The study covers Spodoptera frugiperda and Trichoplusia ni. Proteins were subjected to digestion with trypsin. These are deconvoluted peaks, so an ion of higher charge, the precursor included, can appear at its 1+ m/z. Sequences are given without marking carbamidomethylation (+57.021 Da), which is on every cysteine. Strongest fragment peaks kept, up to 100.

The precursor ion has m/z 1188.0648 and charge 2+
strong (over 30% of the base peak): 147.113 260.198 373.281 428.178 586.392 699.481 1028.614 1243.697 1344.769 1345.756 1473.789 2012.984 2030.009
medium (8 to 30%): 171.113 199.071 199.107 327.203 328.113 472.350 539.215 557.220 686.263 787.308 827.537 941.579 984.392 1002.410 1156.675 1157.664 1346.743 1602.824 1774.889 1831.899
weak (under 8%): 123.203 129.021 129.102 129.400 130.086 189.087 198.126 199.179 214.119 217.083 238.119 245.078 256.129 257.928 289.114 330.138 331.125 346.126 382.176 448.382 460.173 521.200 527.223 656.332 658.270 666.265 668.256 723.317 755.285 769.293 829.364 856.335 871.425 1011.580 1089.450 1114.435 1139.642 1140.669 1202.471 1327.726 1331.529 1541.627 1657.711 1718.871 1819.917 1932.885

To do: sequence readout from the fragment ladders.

The precursor has m/z 1188.0648 and charge 2+, which gives a neutral mass of 2374.115 Da.

Reading the y ions from the C-terminus, with water plus a proton (19.018) as the start:
y1 147.113: +128.095 = K
y2 260.198: +113.085 = L/I
y3 373.281: +113.083 = L/I
y4 472.350: +99.069 = V
y5 586.392: +114.042 = N
y6 699.481: +113.089 = L/I
y7 827.537: +128.056 = Q
y8 941.579: +114.042 = N
y9 1028.614: +87.035 = S
y10 1156.675: +128.061 = Q
y11 1243.697: +87.022 = S
y13 1473.789: +230.092 = tentatively E + T, or M + V, order unknown
y14 1602.824: +129.035 = E
y16 1774.889: +172.065 = tentatively A + T, or D + G, order unknown
y17 1831.899: +57.010 = G
y19 2030.009: +198.110 = tentatively P + T, order unknown
Delta mass, final y ion to intact peptide (MH+): 345.11 = a stretch of undetermined residues

From a start of one proton (1.007), the b ions read from the N-terminal end:
b2 217.083: +216.076 = tentatively D + T, or E + S, order unknown
b3 346.126: +129.043 = E
b ion 658.270: +312.144 = a stretch of undetermined residues

Across the two ladders, b 658.270 to the complement of y 1774.889: 57.03 = G
Across the two ladders, b 658.270 to the complement of y 1602.824: 115.04 = D

What the steps support is [216.076 Da]E[198.110 Da]GGDE[230.092 Da]SQSNQLNVLLK; they leave the rest open. I and L are not distinguished.

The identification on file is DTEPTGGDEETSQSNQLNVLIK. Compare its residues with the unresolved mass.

Gap 216.076 -> DT (216.075)
Gap 198.110 -> PT (198.100)
Gap 230.092 -> ET (230.090)
Whole peptide: calculated 2374.114 Da, measured 2374.115.

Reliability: almost certain
Fragment matches: 2030.009 y19; 1243.697 y11; 1028.614 y9; 586.392 y5; 428.178 internal PTGGD; 373.281 y3; 699.481 y6; 260.198 y2; 147.113 y1; 1473.789 y13; 1344.769 y12; 2012.984 y19-NH3; 199.071 b2-H2O; 1602.824 y14; 1831.899 y17; 1774.889 y16; 557.220 internal PTGGDE; 1156.675 y10; 941.579 y8; 199.107 internal PT; 472.350 y4; 328.113 b3-H2O; 327.203 internal LNV; 171.113 internal PT-CO; 827.537 y7; 217.083 b2; 658.270 b7; 256.129 internal PTG; 1139.642 y10-NH3; 331.125 internal TGGD; 238.119 internal PTG-H2O; 346.126 b3; 1114.435 b11-H2O; 1327.726 y12-NH3; 755.285 b8-H2O; 130.086 y1-NH3; 1011.580 y9-NH3; 189.087 a2; 214.119 internal NV; 245.078 internal DE; 129.102 y1-H2O